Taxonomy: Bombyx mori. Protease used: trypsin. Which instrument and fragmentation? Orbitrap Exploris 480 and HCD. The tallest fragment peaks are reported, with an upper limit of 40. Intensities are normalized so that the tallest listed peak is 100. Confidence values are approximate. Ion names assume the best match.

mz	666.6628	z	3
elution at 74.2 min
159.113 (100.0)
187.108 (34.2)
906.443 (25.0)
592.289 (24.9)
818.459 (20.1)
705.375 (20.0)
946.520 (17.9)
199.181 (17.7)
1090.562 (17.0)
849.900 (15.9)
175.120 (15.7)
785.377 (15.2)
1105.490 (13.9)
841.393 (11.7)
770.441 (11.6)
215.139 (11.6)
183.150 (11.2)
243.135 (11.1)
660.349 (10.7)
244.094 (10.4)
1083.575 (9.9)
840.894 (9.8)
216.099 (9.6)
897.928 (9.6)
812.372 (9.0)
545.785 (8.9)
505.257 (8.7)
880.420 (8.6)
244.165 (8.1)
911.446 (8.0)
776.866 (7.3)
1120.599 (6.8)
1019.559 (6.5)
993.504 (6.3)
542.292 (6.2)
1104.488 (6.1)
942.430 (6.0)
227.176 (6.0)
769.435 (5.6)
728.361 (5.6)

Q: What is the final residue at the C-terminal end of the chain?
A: R, arginine.

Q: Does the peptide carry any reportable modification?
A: Yes, it has carbamidomethylation on C16.

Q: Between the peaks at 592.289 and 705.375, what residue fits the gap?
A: Subtraction gives 113.086, which matches the residue mass of leucine or isoleucine (L/I) (113.084).

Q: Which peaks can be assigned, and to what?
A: 175.12: y1 | 505.26: y4 | 592.29: y5 | 705.38: y6 | 818.46: y7 | 946.52: y8 | 1083.58: y9 | 542.29: y9^2 | 728.36: y12^2 | 785.38: y13^2 | 849.90: y14^2 | 906.44: y15^2 | 187.11: b2 | 776.87: y13-NH3^2 | 840.89: y14-H2O^2 | 841.39: y14-NH3^2 | 897.93: y15-NH3^2 | 159.11: a2 | 199.18: int(LL-CO) | 215.14: int(LE-CO) | 216.10: int(EN-CO) | 227.18: int(LL) | 243.14: int(LE) | 244.09: int(EN)

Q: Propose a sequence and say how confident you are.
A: SVLENEENHQLLSGLC[Carbamidomethyl]R [very strong]

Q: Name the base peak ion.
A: m/z: 159.113 | Ion: a2 | Description: the first 2 residues (SV), charge 1+, minus CO